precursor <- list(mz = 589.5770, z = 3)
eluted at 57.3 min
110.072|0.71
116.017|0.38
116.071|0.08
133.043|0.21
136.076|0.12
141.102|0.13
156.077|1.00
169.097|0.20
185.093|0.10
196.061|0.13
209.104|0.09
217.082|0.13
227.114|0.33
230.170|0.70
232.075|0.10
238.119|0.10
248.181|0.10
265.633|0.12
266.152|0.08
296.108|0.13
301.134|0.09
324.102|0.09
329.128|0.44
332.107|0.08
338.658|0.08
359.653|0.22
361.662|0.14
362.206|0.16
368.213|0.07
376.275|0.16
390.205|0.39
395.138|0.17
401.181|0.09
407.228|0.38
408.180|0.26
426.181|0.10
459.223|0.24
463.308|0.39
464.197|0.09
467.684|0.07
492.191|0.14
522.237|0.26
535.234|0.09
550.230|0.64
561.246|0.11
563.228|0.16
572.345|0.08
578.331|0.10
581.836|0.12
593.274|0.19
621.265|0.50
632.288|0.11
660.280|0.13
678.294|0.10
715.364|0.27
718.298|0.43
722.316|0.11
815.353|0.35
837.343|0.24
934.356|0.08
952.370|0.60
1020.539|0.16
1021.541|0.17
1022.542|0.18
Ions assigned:
156.077: y(1) +H
227.114: y(2) +A
718.298: y(6)
359.653: y(6)²⁺
815.353: y(7) +P
408.180: y(7)²⁺
390.205: b(1) +(+229.16)-C(+57.02)
550.230: b(2) +C(+57.02)
621.265: b(3) +A
722.316: b(4) +T
837.343: b(5) +D
952.370: b(6) +D
209.104: y(2)-H2O
934.356: b(6)-H2O
362.206: a(1)
522.237: a(2)
593.274: a(3)
141.102: PA-CO internal
169.097: PA internal
217.082: TD internal
232.075: C(+57.02)A internal
266.152: PPA internal
296.108: C(+57.02)Y-CO internal
324.102: C(+57.02)Y internal
329.128: PAC(+57.02) internal
332.107: TDD internal
395.138: AC(+57.02)Y internal
426.181: PPAC(+57.02) internal
492.191: PAC(+57.02)Y internal
563.228: PAC(+57.02)YA internal
660.280: PPAC(+57.02)YA internal
110.072: imm(H)
133.043: imm(C(cam))
136.076: imm(Y)
230.170: intact tag
Assignment: (+229.16)-C(+57.02)C(+57.02)ATDDPPAC(+57.02)YAH
Conf.: confident, 99%
Calculated monoisotopic mass: 1765.7061 Da
Intensity explained: 69%
Protein: Albumin (ALB, P49064)
Organism: Felis catus
Order not fixed by the main ion series: P8-Y11

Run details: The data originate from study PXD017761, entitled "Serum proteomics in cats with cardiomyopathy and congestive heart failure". The sample originates from Felis catus. The study looks for serum protein biomarkers of feline primary cardiomyopathy with congestive heart failure. Serum from cats with cardiomyopathy and congestive heart failure, cats with asymptomatic cardiomyopathy and healthy cats was compared by TMT-based quantitative proteomics. Each run is a TMT sixplex pool of five samples plus a pooled internal standard. Serum proteins reduced (DTT), alkylated (IAA), acetone-precipitated, trypsin-digested, TMT sixplex labelled with pooled internal standard (126); nanoLC C18 120 min gradient on Q Exactive Plus, positive DDA Top8, HCD. Sample details: material: serum. Enzymatic digestion was performed using trypsin.